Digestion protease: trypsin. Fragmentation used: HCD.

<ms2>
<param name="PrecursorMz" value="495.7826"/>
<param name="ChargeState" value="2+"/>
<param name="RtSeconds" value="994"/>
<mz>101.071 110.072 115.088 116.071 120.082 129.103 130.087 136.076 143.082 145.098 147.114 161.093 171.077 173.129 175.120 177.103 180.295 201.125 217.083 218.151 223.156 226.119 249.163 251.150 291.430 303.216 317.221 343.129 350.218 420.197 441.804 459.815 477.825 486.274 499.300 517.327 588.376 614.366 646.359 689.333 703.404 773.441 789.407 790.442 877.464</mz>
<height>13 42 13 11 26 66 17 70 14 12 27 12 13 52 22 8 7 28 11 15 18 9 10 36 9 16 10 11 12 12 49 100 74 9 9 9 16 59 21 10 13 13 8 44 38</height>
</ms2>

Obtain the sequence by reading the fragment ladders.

Neutral precursor mass: 989.551 Da, from m/z 495.7826 at charge 2+.

y ions, from the C-terminus, starting at water plus a proton (19.018):
y1 147.114: +128.096 = K
y2 218.151: +71.037 = A
y3 317.221: +99.070 = V
y ion 588.376: +271.155 = residues left unassigned
y ion 703.404: +115.028 = D
y ion 790.442: +87.038 = S
y ion 877.464: +87.022 = S
Delta (MH+ - last y): 113.09 = L/I

Reading, N- to C-terminus: LSSD[gap 271.155]VAK (unresolved stretches are given as masses). L stands for leucine or isoleucine, which have the same mass.

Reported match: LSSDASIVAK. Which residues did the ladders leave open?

- ASI: calculated 271.153, observed 271.155
Whole peptide: calculated 989.539 Da, measured 989.551.

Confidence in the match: 0.90
What each peak is: y1-H2O (129.103) | y1-NH3 (130.087) | y1 (147.114) | a2 (173.129) | b2 (201.125) | y2 (218.151) | y3 (317.221) | y6 (588.376) | y7 (703.404) | y8 (790.442) | y9 (877.464)